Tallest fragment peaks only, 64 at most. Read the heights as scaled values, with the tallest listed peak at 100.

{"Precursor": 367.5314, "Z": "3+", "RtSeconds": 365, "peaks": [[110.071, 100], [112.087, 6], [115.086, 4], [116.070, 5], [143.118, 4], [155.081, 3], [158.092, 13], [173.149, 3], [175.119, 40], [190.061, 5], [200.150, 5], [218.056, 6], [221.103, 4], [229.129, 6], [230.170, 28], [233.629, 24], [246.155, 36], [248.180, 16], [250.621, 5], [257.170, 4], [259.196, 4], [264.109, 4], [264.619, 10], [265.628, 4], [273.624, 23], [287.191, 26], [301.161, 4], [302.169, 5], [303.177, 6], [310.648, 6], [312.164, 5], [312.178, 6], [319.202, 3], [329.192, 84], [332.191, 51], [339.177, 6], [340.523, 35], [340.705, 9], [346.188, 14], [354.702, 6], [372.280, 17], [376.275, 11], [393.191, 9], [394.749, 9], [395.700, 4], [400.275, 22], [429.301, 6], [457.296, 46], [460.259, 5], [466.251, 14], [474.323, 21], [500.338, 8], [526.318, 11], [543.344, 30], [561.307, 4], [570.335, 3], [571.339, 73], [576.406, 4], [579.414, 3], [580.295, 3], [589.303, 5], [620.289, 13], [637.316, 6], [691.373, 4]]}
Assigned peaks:
* 110.07 = imm(H)
* 112.09 = imm(R-NH3)
* 158.09 = y1-NH3
* 175.12 = y1
* 229.13 = y2-NH3
* 230.17 = whole tag
* 233.63 = y4-CH4SO^2
* 246.16 = y2
* 259.20 = a1
* 265.63 = y4^2
* 287.19 = b1
* 329.19 = y3-CH4SO
* 346.19 = b5-NH3^2
* 354.70 = b5^2
* 372.28 = a2
* 393.19 = y3
* 400.28 = b2
* 429.30 = a3
* 457.30 = b3
* 466.25 = y4-CH4SO
* 543.34 = a4
* 571.34 = b4
* 580.30 = y5-CH4SO
* 637.32 = y6-CH4SO
* 691.37 = b5-NH3
Proposed peptide: [TMT6plex]-GLGNHM[Oxidation]AR (almost certain, 99%)
Modified residues: a TMT 6/10/11-plex tag on the N-terminus and oxidation on M6; Formula: C42[13C]4H78N15[15N]O13S; Calculated monoisotopic mass: 1099.5760 Da; Precursor error: -3.2 ppm; Matched intensity: 65%; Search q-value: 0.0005; Protein match: Uncharacterized protein (CTHT_0044120, G0S908); Position in protein: 96-103; Residues the ladder does not order: none

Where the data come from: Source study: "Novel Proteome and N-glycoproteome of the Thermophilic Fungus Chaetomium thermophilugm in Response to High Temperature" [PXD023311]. Source species: Thermochaetoides thermophila. Recorded for this sample: strain: CGMCC 3.17990; material: mycelium; medium: CCM medium; time: 3 days growth; temperature: 30, 50 and 55 °C mixed in one TMT set; fraction: 1. The protease used was trypsin. Recorded with HCD fragmentation (instrument: Q Exactive Plus).